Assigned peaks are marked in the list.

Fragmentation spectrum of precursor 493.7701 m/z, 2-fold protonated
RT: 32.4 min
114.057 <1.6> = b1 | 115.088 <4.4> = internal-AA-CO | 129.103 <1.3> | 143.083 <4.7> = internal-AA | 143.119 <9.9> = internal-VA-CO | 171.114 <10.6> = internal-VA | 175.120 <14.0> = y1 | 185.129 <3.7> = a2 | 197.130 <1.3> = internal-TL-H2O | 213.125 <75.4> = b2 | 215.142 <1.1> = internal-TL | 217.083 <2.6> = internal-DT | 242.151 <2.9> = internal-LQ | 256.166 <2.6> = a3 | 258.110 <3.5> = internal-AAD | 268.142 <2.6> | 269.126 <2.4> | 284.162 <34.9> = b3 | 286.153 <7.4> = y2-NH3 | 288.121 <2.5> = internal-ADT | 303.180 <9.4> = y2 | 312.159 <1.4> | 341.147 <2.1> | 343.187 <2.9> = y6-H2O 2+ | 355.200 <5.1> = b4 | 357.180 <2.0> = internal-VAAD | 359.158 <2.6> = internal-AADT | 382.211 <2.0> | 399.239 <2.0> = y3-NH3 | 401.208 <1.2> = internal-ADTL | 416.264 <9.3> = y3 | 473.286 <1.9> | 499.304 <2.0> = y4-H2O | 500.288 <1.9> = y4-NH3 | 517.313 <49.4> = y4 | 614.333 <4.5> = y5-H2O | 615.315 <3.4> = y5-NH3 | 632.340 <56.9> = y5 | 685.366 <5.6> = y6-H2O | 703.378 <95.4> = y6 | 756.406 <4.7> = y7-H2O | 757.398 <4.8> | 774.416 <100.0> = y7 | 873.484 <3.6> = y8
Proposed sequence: [+42.0106]-AVAADTLQR
P(correct): 99%
Close rivals: none
Mods: acetylation on the N-terminus
Mass error: +6.5 ppm
Intensity explained: 97%
Bond coverage: 8 of 8
Neutral mass: 985.526 Da

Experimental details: Source organism: Homo sapiens. MS2 fragmentation method: HCD.